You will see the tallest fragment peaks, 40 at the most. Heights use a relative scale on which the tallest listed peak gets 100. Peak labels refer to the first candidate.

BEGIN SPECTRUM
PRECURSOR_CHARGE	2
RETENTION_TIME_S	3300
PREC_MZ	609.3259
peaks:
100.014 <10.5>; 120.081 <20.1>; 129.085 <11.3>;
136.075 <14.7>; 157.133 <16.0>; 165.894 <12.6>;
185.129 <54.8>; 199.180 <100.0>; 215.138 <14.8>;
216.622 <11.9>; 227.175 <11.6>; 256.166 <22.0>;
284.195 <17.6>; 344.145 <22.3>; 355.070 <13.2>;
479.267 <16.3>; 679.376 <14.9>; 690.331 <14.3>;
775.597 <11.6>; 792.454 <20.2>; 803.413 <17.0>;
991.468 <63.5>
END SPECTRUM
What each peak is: a2 (199.180), b2 (227.175), b3 (284.195), int. LDD (344.145), y6 (690.331), y7 (803.413), y9 (991.468)
Match: LIGMLDDLEAK
Probability: 90%
Chemical formula: C53H92N12O18S
Intensity explained: 48%
Backbone bonds with an ion: 4 of 10
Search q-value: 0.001
Neutral mass: 1216.637 Da
Order not fixed by the main ion series: D6-K11

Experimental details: The biological material was derived from Bacillus amyloliquefaciens. Recorded for this sample: strain: Ba168 (CGMCC 6462); material: culture supernatant proteins; medium: inorganic nitrogen medium (glucose, ammonium sulfate); time: 72 h; extract: ammonium sulfate precipitate, tryptic digest. The sample was digested using trypsin. Analysis was carried out on Q Exactive.